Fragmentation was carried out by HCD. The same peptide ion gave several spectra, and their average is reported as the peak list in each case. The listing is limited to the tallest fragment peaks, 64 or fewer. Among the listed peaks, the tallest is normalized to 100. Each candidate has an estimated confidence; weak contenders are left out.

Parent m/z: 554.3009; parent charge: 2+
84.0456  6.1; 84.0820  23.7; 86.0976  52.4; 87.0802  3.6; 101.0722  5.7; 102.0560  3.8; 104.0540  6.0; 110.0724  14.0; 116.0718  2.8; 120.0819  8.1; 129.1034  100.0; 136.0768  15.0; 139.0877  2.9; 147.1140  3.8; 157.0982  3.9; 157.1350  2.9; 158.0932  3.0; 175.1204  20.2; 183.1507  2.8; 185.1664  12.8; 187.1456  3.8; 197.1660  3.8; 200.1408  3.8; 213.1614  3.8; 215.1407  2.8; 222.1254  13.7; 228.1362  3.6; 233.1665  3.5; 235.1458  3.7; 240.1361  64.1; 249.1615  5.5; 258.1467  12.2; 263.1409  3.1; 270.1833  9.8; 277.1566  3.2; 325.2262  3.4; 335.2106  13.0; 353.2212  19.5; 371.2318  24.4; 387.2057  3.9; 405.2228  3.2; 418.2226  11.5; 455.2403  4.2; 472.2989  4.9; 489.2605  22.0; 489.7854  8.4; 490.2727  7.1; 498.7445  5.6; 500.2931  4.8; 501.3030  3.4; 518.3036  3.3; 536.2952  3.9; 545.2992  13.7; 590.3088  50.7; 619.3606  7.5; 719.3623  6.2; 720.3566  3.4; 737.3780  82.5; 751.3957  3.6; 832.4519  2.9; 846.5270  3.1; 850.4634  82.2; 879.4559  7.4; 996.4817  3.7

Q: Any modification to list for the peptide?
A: No, nothing to report.

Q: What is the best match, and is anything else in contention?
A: EKLFTAGWR
Match confidence: 0.99

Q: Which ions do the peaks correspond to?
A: 84.0456 = immonium E-H2O; 84.0820 = immonium K-NH3; 86.0976 = immonium L/I; 102.0560 = a1; 120.0819 = immonium F; 158.0932 = y1-NH3; 175.1204 = y1; 240.1361 = b2-H2O; 258.1467 = b2; 353.2212 = b3-H2O; 371.2318 = b3; 418.2226 = y3; 489.2605 = y4; 489.7854 = y8++; 500.2931 = b4-H2O; 501.3030 = b4-H2O iso1; 518.3036 = b4; 545.2992 = parent-H2O++; 590.3088 = y5; 719.3623 = y6-H2O; 720.3566 = y6-NH3; 737.3780 = y6; 832.4519 = y7-H2O; 850.4634 = y7

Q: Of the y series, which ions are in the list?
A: y1, y3, y4, y5, y6, y7 and y8.